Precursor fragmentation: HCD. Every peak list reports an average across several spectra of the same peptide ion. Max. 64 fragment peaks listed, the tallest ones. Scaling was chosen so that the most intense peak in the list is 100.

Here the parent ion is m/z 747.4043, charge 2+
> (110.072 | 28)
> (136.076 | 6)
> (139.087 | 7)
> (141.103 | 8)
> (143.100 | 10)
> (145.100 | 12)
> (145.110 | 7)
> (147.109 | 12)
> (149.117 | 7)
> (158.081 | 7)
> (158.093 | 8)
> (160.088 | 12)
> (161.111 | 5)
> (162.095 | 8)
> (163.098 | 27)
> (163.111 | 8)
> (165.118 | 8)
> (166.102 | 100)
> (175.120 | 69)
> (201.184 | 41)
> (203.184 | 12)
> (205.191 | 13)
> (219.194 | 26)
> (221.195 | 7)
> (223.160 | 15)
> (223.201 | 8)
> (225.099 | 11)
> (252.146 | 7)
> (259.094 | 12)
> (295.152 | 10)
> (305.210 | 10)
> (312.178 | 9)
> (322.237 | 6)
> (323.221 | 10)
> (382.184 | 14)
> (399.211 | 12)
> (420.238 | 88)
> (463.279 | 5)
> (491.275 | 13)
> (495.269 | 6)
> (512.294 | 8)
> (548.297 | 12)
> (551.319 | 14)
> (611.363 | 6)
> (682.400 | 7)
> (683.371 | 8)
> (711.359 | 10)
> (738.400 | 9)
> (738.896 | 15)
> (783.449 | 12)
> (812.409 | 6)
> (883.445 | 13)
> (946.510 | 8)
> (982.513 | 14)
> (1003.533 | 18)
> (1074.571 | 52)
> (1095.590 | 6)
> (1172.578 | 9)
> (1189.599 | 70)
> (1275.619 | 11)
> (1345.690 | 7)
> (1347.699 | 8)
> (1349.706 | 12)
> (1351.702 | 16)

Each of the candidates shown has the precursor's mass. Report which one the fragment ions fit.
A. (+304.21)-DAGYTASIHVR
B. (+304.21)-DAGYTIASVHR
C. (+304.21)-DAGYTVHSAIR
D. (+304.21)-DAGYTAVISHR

Candidate D.

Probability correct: 99%
Peak annotations: 175.120 y1 | 312.178 y2 | 399.211 y3 | 512.294 y4 | 611.363 y5 | 682.400 y6 | 783.449 y7 | 946.510 y8 | 1003.533 y9 | 1074.571 y10 | 420.238 b1 | 491.275 b2 | 548.297 b3 | 711.359 b4 | 812.409 b5 | 883.445 b6 | 982.513 b7 | 1095.590 b8 | 158.093 y1-17 | 295.152 y2-17 | 382.184 y3-17 | 495.269 y4-17 | 463.279 a2 | 683.371 a4 | 738.400 precursor-18^2+ | 738.896 precursor-17^2+ | 225.099 int(SH) | 110.072 imm. H | 136.076 imm. Y | 305.210 cleaved tag